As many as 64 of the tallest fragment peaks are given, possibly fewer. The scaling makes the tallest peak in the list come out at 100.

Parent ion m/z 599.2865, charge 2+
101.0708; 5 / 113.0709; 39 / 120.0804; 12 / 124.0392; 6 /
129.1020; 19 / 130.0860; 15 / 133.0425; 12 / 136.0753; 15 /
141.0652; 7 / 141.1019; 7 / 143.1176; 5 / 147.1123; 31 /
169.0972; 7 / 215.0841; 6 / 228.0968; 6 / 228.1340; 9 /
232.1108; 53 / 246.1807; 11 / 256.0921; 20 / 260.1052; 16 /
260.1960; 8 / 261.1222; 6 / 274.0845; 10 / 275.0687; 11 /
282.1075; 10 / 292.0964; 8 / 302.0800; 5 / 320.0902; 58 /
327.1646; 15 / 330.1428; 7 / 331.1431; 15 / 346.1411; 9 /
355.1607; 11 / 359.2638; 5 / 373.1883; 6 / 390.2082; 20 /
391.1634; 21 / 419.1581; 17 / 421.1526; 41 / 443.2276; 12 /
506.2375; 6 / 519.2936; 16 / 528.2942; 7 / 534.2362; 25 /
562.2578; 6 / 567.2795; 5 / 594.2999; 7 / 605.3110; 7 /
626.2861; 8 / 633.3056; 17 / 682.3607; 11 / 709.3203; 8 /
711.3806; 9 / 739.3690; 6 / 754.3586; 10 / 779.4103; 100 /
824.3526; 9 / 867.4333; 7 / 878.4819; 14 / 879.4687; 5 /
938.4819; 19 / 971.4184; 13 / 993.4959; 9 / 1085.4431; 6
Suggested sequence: [Carbamidomethyl]-M[Oxidation]DVPYC[Carbamidomethyl]IVK
Match probability: 70%
Other candidates: M[Oxidation]D[Carbamidomethyl]VPYC[Carbamidomethyl]IVK [20%]
Same sequence; the site is what is uncertain.
Protein match: Large ribosomal subunit protein eL8 (rpl7a, Q54ZD1)
Organism: Dictyostelium discoideum
Assigned peaks, assuming the first:
| m/z | ion |
|---|---|
| 129.1020 | y1-H2O |
| 130.0860 | y1-NH3 |
| 133.0425 | imm(C(cam)) |
| 136.0753 | imm(Y) |
| 147.1123 | y1 |
| 246.1807 | y2 |
| 256.0921 | b2-CH4SO |
| 292.0964 | a2 |
| 302.0800 | b2-H2O |
| 320.0902 | b2 |
| 355.1607 | b3-CH4SO |
| 359.2638 | y3 |
| 373.1883 | int C[Carbamidomethyl]IV |
| 390.2082 | y6++ |
| 391.1634 | a3 |
| 419.1581 | b3 |
| 421.1526 | int PYC[Carbamidomethyl] |
| 519.2936 | y4 |
| 534.2362 | int PYC[Carbamidomethyl]I |
| 633.3056 | int PYC[Carbamidomethyl]IV |
| 682.3607 | y5 |
| 779.4103 | y6 |
| 878.4819 | y7 |
| 993.4959 | y8 |

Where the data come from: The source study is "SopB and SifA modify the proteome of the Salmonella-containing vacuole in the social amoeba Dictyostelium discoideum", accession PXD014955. Species listed for the study: Dictyostelium discoideum and Salmonella enterica subsp. enterica serovar Typhimurium str. 14028S. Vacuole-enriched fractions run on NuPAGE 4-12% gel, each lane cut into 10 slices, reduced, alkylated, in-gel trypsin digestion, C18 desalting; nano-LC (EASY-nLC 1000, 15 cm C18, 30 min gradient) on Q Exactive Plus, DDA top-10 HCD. Conditions of this sample: fraction: gel slice 7. Peptides were generated by digestion with trypsin. Tandem mass spectra were obtained by HCD.